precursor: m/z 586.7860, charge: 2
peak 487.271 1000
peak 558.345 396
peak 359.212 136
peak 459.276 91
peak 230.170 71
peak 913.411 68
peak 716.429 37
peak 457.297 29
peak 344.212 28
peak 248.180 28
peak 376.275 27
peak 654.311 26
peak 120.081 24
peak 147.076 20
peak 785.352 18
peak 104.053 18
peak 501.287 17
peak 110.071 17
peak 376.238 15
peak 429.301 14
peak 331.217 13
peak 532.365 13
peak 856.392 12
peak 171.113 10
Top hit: (tmt)-YTC(cam)MAGLGA
P(correct): 0.90
Lower-ranked matches: none
Modified residues: a TMT 6/10/11-plex tag on the N-terminus and carbamidomethylation on C3 | Calculated monoisotopic mass: 1171.5569 Da | Intensity explained: 11% | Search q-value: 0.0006 | Order not shown by the fragments: Y1-C3, G8-A9
Fragment matches: {"Imm-M": 104.053, "y2": 147.076, "tag ion": 230.170, "b3": 654.311, "b4": 785.352, "b5": 856.392, "b6": 913.411}

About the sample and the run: Species of origin: Oceanidesulfovibrio marinus. The proteins were cleaved with trypsin. Instrument and fragmentation method: Q Exactive Plus, HCD.